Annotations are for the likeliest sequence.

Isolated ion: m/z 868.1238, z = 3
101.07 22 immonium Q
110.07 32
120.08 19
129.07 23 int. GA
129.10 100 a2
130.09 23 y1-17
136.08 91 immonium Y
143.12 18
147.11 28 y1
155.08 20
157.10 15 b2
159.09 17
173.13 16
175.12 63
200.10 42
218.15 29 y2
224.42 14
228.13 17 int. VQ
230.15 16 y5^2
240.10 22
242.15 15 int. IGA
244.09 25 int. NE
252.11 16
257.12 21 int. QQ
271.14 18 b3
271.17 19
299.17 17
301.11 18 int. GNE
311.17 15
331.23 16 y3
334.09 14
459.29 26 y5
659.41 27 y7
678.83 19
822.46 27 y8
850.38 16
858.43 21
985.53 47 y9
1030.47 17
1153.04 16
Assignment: VGNEYVTKGQSVQQVYYSIGALAK
How sure: probable
Error: +2.2 ppm
Matched intensity: 58%
Taxon: Mus musculus
Order not fixed by the main ion series: V1-G2, E4-V15, S18-I19, G20-A21

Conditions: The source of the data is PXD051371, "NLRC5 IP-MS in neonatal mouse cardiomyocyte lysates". Taxonomy: Mus musculus. The protease here was trypsin. Fragmentation by HCD; spectra measured on Q Exactive HF.